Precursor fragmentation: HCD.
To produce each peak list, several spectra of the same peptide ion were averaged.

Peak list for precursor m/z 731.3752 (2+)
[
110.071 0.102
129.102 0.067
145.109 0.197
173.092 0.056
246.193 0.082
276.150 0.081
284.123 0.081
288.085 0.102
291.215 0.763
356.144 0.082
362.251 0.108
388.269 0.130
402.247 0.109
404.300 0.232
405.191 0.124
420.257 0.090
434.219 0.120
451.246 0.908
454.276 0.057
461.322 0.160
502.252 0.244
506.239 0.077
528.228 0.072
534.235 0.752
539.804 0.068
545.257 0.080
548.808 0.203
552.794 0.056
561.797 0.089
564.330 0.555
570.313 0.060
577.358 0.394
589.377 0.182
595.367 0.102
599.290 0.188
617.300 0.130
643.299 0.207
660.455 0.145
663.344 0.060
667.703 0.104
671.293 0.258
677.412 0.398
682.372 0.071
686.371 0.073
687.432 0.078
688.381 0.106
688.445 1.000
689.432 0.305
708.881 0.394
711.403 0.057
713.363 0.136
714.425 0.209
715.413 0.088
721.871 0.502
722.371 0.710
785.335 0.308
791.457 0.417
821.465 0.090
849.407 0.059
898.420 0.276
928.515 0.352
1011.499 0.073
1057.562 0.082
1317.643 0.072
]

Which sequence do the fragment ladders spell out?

Neutral mass 1460.736 Da (precursor m/z 731.3752, 2+).

Reading the y ions from the C-terminus, with water plus a proton (19.018) as the start:
y1 291.215: +272.197 = K(+144.10)
y 451.246: +160.031 = tentatively C + G, order unknown
y 564.330: +113.084 = L/I
y 677.412: +113.082 = L/I
y 791.457: +114.045 = N
y 928.515: +137.058 = H
y 1057.562: +129.047 = E
Gap from the last y ion to MH+: 404.18 = tentatively E + M, after taking off the terminal +144.10, order unknown

Reading the b ions from the N-terminus, with a proton (1.007) as the start:
b1 276.150: +275.143 = M with the terminal +144.10
b2 405.191: +129.041 = E
b3 534.235: +129.044 = E
b4 671.293: +137.058 = H
b5 785.335: +114.042 = N
b6 898.420: +113.085 = L/I
b7 1011.499: +113.079 = L/I
Step from the final b ion to the whole peptide (MH+ - H2O): 432.23 = a gap of unknown composition

From these steps alone: (itraq4)-MEEHNLL(160.031 Da)K(itraq4). L stands for leucine or isoleucine, which have the same mass.

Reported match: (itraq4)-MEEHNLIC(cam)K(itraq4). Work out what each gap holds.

C(cam) accounts for the 160.031 gap (calc. 160.031).
The whole peptide comes to 1460.736 Da, against 1460.736 measured.

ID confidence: confident
Annotated peaks: 110.071 immonium H | 145.109 intact tag | 276.150 b(1) | 291.215 y(1) | 405.191 b(2) | 434.219 y(2)-NH3 | 451.246 y(2) | 534.235 b(3) | 564.330 y(3) | 643.299 a(4) | 671.293 b(4) | 677.412 y(4) | 722.371 precursor-H2O++ | 785.335 b(5) | 791.457 y(5) | 898.420 b(6) | 928.515 y(6) | 1011.499 b(7) | 1057.562 y(7)